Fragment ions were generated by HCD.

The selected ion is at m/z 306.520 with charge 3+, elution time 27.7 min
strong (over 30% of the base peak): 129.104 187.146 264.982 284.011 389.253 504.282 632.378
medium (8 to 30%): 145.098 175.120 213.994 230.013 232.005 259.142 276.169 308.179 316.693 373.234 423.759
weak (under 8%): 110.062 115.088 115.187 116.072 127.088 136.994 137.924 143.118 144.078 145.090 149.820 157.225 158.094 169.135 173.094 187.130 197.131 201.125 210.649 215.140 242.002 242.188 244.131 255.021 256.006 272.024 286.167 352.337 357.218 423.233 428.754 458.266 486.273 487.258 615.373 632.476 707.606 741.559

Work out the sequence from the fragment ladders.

Precursor record: m/z 306.520 | charge 3+ | neutral mass 916.538 Da.

The y ladder begins at 19.018 (water plus a proton) and is read from the C-terminus:
y1 175.120: +156.102 = R
y2 276.169: +101.049 = T
y3 389.253: +113.084 = L/I
y4 504.282: +115.029 = D
y5 632.378: +128.096 = K
The gap from the last y ion to the whole peptide (MH+) is 285.17, which corresponds to possibly V + W

So far the sequence reads <gap 285.17>KDLTR, with masses in place of the unread parts. L stands for leucine or isoleucine, which have the same mass.

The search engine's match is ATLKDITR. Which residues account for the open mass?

Gap 285.17 -> ATL (285.169)
The peptide's calculated mass is 916.534 Da.

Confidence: near certain
Marked peaks:
a2	145.098
y1-NH3	158.094
b2	173.094
y1	175.120
internal TL-CO	187.146
internal TL-H2O	197.131
internal TL	215.140
internal LK	242.188
y4-NH3 2+	244.131
y2-NH3	259.142
y2	276.169
y5-NH3 2+	308.179
y5 2+	316.693
internal LKD	357.218
y6 2+	373.234
y3	389.253
y7 2+	423.759
internal TLKD	458.266
y4-H2O	486.273
y4-NH3	487.258
y4	504.282
y5	632.378